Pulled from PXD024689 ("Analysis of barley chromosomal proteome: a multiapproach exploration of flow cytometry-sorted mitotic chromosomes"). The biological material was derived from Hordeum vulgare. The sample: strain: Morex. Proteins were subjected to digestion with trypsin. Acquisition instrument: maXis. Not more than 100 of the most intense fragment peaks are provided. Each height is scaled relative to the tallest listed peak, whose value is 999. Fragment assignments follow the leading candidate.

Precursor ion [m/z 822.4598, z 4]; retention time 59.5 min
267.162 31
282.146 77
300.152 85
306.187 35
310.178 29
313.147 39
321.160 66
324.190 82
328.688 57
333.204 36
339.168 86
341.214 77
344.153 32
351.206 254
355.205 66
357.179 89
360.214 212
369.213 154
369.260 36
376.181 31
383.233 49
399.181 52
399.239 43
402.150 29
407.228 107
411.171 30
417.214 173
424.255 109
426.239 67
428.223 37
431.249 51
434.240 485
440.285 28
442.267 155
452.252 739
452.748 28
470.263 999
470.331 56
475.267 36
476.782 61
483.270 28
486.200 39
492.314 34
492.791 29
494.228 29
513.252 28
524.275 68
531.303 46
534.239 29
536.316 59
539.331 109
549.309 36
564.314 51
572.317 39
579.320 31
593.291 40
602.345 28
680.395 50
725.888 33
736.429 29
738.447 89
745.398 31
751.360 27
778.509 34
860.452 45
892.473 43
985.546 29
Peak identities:
y3 +IEV 360.214
y7 738.447
b4 369.213
b5 +T 470.263
b7 +PL 680.395
b9 +PD 892.473
b4-H2O 351.206
b5-H2O 452.252
b6-H2O 549.309
a5 442.267
internal GPTT 357.179
internal ELR 399.239
Likeliest peptide: LGPTTPLPDLVTIHPPKEEDELRPPALIEV
ID confidence: 60%
Not ruled out: something else [40%]